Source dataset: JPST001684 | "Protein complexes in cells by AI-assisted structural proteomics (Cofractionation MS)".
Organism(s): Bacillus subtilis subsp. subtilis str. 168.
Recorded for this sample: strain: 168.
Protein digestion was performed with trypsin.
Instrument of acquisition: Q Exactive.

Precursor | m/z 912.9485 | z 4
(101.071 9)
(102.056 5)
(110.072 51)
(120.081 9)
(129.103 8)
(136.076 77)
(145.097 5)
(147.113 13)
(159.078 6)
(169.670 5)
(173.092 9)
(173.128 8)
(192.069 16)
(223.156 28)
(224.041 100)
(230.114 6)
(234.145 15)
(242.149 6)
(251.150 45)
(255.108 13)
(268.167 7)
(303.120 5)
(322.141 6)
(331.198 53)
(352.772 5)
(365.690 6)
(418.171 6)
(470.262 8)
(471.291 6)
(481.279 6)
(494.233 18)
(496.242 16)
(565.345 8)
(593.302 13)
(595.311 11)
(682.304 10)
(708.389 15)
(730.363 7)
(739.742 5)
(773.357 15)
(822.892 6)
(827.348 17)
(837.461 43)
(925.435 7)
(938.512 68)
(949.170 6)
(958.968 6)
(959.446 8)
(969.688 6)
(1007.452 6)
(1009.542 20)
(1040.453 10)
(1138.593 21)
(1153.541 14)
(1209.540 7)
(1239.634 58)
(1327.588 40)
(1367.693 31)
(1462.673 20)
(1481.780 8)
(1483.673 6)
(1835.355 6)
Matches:
- HLGADVHFENNEVTVNASYALQTEAPFEYVRK	fairly high, 90%
Mods: none | Calculated monoisotopic mass: 3647.7645 Da | Error: +0.1 ppm | Intensity explained: 54% | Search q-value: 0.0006 | Residues the ladder does not order: H1-L2, G3-D5, F8-E12, T14-L21, P26-E28, Y29-R31
Explained peaks: 101.071 imm. Q, 102.056 imm. E, 110.072 imm. H, 120.081 imm. F, 129.103 y1-H2O, 136.076 imm. Y, 147.113 y1, 159.078 int. AS, 223.156 a2, 230.114 int. QT, 242.149 int. LQ, 251.150 b2, 322.141 int. ASY, 365.690 b7++, 494.233 b5, 565.345 y4, 593.302 b6, 682.304 b12++, 730.363 b7, 773.357 b14-H2O++, 822.892 b15-H2O++, 938.512 y7, 959.446 b18-NH3++, 1009.542 y8, 1138.593 y9, 1239.634 y10, 1367.693 y11, 1462.673 b13